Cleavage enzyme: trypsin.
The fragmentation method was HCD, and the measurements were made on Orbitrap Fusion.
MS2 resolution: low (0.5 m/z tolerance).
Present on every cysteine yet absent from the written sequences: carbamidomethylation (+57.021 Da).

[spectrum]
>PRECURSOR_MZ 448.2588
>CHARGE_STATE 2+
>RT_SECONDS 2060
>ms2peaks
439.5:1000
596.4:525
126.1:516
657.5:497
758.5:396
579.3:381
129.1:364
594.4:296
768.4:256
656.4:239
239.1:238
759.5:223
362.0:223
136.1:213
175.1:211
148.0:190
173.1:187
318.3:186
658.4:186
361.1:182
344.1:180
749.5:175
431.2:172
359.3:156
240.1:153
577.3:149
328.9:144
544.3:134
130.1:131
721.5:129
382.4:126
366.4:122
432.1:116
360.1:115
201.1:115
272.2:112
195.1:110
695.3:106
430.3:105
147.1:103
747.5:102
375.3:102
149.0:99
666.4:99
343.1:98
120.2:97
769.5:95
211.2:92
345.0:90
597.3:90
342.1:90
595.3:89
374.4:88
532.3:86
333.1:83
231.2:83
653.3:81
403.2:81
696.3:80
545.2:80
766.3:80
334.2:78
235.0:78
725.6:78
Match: HTLLAANR
How sure: 98%
Modified residues: none
Intensity explained: 30%
Order not shown by the fragments: A5-N7
Fragment matches: y(1) at 175.1, y(4) at 431.2, y(5) at 544.3, y(6) at 657.5, y(7) at 758.5, b(2) at 239.1, b(7) at 721.5, y(2)-17 at 272.2, a(2) at 211.2, prec-18(2+) at 439.5, y(6) M+1 at 658.4, y(7) M+1 at 759.5